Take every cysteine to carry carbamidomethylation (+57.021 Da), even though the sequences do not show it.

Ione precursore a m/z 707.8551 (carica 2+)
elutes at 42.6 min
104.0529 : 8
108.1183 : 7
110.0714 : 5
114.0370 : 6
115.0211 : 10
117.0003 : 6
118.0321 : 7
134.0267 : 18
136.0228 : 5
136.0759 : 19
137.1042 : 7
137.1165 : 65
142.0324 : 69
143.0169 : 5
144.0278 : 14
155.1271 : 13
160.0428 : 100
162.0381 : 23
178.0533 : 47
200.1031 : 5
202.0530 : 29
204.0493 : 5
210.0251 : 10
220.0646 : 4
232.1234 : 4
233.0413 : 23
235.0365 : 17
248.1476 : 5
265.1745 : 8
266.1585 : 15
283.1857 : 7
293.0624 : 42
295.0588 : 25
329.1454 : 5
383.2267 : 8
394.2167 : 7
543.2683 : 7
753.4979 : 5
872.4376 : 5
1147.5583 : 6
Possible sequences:
- K[Label:13C(6)15N(2)]MAQELYMEQK[Label:13C(6)15N(2)] (prob. 0.80)
Annotated peaks: imm. M (104.0529), imm. Y (136.0759), y1-H2O (137.1165), y1 (155.1271), y2-H2O (265.1745), y2-NH3 (266.1585), y2 (283.1857), y3-H2O (394.2167), y4 (543.2683), b7 (872.4376), y9 (1147.5583)

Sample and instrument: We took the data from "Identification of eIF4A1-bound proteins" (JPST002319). The sample originates from Homo sapiens. Conditions of this sample: strain: HEK293; material: cells; extract: streptavidin pulldown; silac mix: light naive cells vs heavy SBP-tagged eIF4A1-expressing cells. Digestion was done with trypsin. Run on Q Exactive.